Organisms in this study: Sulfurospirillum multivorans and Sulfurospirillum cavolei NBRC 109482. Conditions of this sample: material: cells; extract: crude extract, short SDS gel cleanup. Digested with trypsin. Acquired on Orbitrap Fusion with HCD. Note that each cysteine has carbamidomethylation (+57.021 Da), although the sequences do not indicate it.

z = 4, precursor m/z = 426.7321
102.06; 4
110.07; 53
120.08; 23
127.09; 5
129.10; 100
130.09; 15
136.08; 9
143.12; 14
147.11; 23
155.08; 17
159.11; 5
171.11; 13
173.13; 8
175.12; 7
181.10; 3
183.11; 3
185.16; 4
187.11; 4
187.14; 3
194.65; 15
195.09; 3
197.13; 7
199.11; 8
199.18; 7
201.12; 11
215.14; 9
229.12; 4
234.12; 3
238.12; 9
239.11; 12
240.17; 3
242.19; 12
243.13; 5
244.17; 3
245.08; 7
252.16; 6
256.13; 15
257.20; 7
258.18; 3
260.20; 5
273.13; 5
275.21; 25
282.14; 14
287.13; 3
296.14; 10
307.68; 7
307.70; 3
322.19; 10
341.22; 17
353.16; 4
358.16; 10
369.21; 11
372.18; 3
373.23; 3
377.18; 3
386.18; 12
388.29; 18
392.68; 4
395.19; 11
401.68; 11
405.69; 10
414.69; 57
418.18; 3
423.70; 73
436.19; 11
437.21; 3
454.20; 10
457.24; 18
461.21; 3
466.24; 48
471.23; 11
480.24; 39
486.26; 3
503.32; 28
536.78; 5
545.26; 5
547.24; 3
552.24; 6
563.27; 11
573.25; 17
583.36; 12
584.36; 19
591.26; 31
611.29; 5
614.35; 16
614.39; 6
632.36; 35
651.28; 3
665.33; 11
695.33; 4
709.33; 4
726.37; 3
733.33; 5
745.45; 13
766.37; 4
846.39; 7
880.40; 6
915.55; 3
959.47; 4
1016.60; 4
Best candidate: HTNTHPTGILEDLKK (firm, 99%)
Modified residues: none
Precursor error: -0.5 ppm
Protein match: RloB domain-containing protein (SMUL_0966, A0AA86DXN3)
Observed mass: 1702.899 Da
Assignments: y1-H2O (129.10); b8++ (423.70); b8-H2O++ (414.69); imm. H (110.07); b9++ (480.24); y5 (632.36); b5 (591.26); y4 (503.32); y2 (275.21); y1 (147.11); y3 (388.29); b5-H2O (573.25); y5-H2O (614.35); y1-NH3 (130.09); y3++ (194.65); internal PTG (256.13); internal GI-CO (143.12); y6 (745.45); internal GI (171.11); b2 (239.11); b7-H2O++ (386.18); internal LK (242.19); internal DL-CO (201.12); b9-H2O++ (471.23); a5 (563.27); b7++ (395.19); b4-H2O (436.19); internal PTGI (369.21); b5++ (296.14); internal LED (358.16); b4 (454.20); internal LE-CO (215.14); internal PTG-H2O (238.12); internal PT (199.11); y5-H2O++ (307.68); y2-H2O (257.20); b8 (846.39); internal ED (245.08); y4++ (252.16); b10++ (536.78); internal LE (243.13); imm. E (102.06); b3 (353.16); y9 (1016.60); b9 (959.47); internal DL (229.12); internal EDLK (486.26); y6++ (373.23); internal PT-H2O (181.10); y2-NH3 (258.18); y8 (915.55); internal THPT (437.21); b5-H2O++ (287.13)